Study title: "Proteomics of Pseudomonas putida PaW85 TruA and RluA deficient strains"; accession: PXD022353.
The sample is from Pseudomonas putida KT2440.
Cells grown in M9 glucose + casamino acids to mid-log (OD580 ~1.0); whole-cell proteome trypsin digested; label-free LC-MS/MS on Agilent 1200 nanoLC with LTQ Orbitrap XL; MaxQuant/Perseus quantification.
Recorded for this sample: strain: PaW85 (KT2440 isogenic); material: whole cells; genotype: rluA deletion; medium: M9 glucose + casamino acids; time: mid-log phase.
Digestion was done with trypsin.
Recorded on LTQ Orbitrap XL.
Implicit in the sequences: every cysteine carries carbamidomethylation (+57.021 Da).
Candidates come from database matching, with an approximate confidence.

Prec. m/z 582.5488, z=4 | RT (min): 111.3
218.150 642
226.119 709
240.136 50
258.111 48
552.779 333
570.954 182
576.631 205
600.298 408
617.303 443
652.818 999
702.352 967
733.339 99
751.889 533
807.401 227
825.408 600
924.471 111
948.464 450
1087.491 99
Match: EKVDGAPQVVAEGVSKEAAEDAK - 90%
Calculated monoisotopic mass: 2326.1652 Da
Bonds covered: 9 of 22
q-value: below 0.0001
Source protein: Large ribosomal subunit protein bL12 (rplL, P0A157)
Species: Pseudomonas putida
Precursor neutral mass: 2326.166 Da
Order not shown by the fragments: E1-A6, P7-Q8, G13-V14, S15-K16, E17-D21, A22-K23
Interpreted peaks:
218.150 642 y2
226.119 709 internal PQ
240.136 50 b2-H2O
258.111 48 ?
552.779 333 y11²⁺
570.954 182 ?
576.631 205 y17³⁺
600.298 408 b6
617.303 443 y12²⁺
652.818 999 y13²⁺
702.352 967 y14²⁺
733.339 99 y7
751.889 533 y15²⁺
807.401 227 b8-H2O
825.408 600 b8
924.471 111 b9
948.464 450 y9
1087.491 99 ?